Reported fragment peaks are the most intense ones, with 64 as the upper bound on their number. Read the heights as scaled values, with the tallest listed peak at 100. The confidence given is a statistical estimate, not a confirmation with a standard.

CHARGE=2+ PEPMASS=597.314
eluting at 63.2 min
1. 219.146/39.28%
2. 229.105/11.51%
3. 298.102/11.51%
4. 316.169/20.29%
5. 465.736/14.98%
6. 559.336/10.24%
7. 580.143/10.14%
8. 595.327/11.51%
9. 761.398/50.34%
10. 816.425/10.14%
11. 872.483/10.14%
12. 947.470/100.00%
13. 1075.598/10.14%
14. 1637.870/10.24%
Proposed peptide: VFWSDLLEGK - very likely
Calculated mass: 1192.6128 Da; Explained intensity: 67%; Bond coverage: 3 of 9; Neutral mass: 1192.613 Da; Residues the ladder does not order: V1-F2, S4-D5, L6-K10
Annotation: 219.15 = a2, 465.74 = y8-NH3^2, 559.34 = y5, 761.40 = y7, 947.47 = y8

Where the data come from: Taxonomy: Mus musculus. The peptides come from proteins digested with trypsin. Instrument used: TripleTOF 5600.